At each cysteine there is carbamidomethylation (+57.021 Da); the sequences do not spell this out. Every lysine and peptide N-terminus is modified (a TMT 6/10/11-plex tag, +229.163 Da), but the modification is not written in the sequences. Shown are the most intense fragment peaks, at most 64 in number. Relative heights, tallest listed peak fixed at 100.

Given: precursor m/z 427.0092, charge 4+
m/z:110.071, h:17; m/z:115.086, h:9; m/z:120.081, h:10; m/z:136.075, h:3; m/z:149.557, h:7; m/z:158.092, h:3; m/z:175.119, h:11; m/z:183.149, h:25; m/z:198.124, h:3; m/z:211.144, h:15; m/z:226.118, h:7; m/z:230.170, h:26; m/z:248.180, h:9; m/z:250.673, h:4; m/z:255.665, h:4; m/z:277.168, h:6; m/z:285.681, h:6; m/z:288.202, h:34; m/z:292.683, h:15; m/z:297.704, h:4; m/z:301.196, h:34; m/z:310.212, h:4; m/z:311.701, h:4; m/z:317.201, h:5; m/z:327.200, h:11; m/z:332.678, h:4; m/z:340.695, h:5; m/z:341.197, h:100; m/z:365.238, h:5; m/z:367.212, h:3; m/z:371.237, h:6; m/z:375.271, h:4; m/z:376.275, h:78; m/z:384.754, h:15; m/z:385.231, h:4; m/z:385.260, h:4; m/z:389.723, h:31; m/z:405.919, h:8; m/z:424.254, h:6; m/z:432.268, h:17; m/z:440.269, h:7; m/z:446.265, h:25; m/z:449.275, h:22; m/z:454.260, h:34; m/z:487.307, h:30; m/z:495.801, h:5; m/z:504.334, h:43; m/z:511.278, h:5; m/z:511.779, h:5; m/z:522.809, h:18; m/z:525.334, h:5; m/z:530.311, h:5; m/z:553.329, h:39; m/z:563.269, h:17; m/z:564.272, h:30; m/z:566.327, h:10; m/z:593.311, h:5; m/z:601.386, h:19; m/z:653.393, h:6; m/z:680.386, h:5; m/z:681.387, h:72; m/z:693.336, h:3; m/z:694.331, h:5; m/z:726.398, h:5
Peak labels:
376.275,y1 +K
504.334,y2 +Q
601.386,y3 +P
301.196,y3^2
317.201,b1 +S
454.260,b2 +H
553.329,b3 +V
277.168,b3^2
681.387,b4 +Q
341.197,b4^2
389.723,b5^2 +P
446.265,b6^2 +L
495.801,b7^2 +V
487.307,y2-NH3
292.683,y3-NH3^2
525.334,a3
653.393,a4
183.149,internal PL-CO
198.124,internal QP-CO
211.144,internal PL
226.118,internal QP
310.212,internal PLV
327.200,internal LVN
424.254,internal PLVN
110.071,immonium H
230.170,cleaved tag
Peptide call: SHVQPLVNPQK
Assignment confidence: 0.99
Elemental formula: C71[13C]8H131N19[15N]2O20
Calculated monoisotopic mass: 1704.0088 Da
Bonds covered: 10 of 10
Precursor neutral mass: 1704.008 Da

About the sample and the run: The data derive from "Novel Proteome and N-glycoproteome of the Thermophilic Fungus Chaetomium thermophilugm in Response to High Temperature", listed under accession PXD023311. The specimen is from Thermochaetoides thermophila. Conditions of this sample: strain: CGMCC 3.17990; material: mycelium; medium: CCM medium; time: 3 days growth; temperature: 30, 50 and 55 °C mixed in one TMT set; fraction: 18. Cleaved with trypsin. The spectra come from Q Exactive Plus, and fragmentation was by HCD.